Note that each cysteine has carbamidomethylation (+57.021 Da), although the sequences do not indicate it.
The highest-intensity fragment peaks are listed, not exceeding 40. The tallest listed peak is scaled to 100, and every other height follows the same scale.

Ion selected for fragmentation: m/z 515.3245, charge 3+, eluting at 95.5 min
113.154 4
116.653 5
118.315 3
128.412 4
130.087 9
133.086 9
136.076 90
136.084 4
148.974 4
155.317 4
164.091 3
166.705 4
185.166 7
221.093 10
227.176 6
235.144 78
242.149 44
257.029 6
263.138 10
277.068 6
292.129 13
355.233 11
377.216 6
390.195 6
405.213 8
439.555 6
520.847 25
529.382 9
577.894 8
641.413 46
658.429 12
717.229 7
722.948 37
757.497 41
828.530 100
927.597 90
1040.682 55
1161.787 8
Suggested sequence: VYGAILVAVERLLK (high)
Calculated mass: 1542.9497 Da | Precursor error: +1.2 ppm | Intensity explained: 87% | Bond coverage: 8 of 13 | Taxon: Homo sapiens | Order not shown by the fragments: G3-I5, R11-K14
Peak labels:
y1-NH3: 130.087
immonium Y: 136.076
YG internal: 221.093
IL internal: 227.176
a2: 235.144
GAI internal: 242.149
b2: 263.138
YGA internal: 292.129
GAIL internal: 355.233
YGAI internal: 405.213
y9^2: 520.847
y4: 529.382
y12^2: 641.413
y5: 658.429
y13^2: 722.948
y6: 757.497
y7: 828.530
y8: 927.597
y9: 1040.682

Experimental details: Material from Homo sapiens was analysed. Conditions of this sample: strain: U2OS; treatment: hydroxyurea; time: 2 h; extract: His10-SUMO-2 conjugate purification (denaturing). The protease here was trypsin. Fragmentation method: HCD.